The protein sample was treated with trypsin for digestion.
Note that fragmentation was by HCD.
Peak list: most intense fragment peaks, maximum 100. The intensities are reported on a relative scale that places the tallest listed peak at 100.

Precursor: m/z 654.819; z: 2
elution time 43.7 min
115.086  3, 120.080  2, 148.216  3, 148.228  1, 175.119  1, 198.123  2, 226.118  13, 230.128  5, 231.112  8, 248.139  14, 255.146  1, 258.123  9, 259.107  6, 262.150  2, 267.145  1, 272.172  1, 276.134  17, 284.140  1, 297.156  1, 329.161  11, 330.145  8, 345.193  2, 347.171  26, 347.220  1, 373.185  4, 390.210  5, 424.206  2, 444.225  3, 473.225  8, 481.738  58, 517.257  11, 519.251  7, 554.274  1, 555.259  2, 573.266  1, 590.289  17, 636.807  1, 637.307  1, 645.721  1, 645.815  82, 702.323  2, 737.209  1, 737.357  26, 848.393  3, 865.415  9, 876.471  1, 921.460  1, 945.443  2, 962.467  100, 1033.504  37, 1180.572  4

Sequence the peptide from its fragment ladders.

The precursor, m/z 654.819 with charge state 2+, has neutral mass 1307.623 Da.

y ions: C-terminus first, starting mass water plus a proton (19.018):
y1 175.119: +156.101 = R
y2 262.150: +87.031 = S
y3 390.210: +128.060 = Q
y4 519.251: +129.041 = E
y5 590.289: +71.038 = A
y6 737.357: +147.068 = F
y7 865.415: +128.058 = Q
y8 962.467: +97.052 = P
y9 1033.504: +71.037 = A
y10 1180.572: +147.068 = F
Last y -> MH+ (whole peptide): 128.06 = Q

b series, read from the N-terminus, starting from a proton (1.007):
b2 276.134: +275.127 = a gap that may be F + Q, or K + M(+15.99) (this step gives no order)
b3 347.171: +71.037 = A
b4 444.225: +97.054 = P

Peptide match QFAPQFAEQSR; calc. mass 1307.626 Da.

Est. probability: 99%
Assignments: y1 175.119, y2 262.150, y3 390.210, y4 519.251, y5 590.289, y6 737.357, y7 865.415, y8 962.467, y8^2 481.738, y9 1033.504, y9^2 517.257, y10 1180.572, b2 276.134, b3 347.171, b4 444.225, y3-17 373.185, y5-17 573.266, y7-17 848.393, y7-18^2 424.206, y8-17 945.443, y8-17^2 473.225, b2-18 258.123, b2-17 259.107, b3-18 329.161, b3-17 330.145, b5-18 554.274, b5-17 555.259, b6-17 702.323, a2 248.139, prec-18^2 645.815, int. PQ-28 198.123, int. PQ 226.118, int. APQ 297.156, imm(F) 120.080